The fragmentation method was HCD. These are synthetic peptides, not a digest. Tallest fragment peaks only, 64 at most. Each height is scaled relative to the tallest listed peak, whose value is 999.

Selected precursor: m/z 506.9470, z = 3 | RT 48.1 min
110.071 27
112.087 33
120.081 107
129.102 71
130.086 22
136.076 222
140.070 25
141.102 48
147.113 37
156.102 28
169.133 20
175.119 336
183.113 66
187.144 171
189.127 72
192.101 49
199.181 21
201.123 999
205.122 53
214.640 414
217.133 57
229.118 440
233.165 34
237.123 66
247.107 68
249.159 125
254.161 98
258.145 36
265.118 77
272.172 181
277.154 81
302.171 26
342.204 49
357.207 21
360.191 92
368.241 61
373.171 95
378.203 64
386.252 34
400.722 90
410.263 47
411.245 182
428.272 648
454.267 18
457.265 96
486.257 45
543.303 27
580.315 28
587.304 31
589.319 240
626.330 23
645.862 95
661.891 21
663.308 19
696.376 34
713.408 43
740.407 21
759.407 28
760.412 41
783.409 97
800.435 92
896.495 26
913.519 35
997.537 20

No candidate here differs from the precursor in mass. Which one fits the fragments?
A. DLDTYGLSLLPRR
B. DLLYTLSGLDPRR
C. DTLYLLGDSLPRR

Chosen: B (DLLYTLSGLDPRR). Matched b and y ions by option: 5 for A, 14 for B and 7 for C.

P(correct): 99%
Fragment annotation: 112.087 (imm. R-NH3); 136.076 (imm. Y); 175.119 (y1); 201.123 (a2); 214.640 (y3^2); 229.118 (b2); 237.123 (internal YT-CO); 247.107 (internal YT-H2O); 249.159 (internal LY-CO); 254.161 (internal PR); 258.145 (internal LSG); 265.118 (internal YT); 277.154 (internal LY); 302.171 (internal TLS); 342.204 (b3); 357.207 (y6^2); 360.191 (internal LYT-H2O); 373.171 (internal SGLD); 378.203 (internal LYT); 400.722 (y7^2); 410.263 (y3-H2O); 411.245 (y3-NH3); 428.272 (y3); 457.265 (y8^2); 543.303 (y4); 580.315 (y10-H2O^2); 589.319 (y10^2); 645.862 (y11^2); 696.376 (y6-NH3); 713.408 (y6); 783.409 (y7-NH3); 800.435 (y7); 896.495 (y8-NH3); 913.519 (y8); 997.537 (y9-NH3)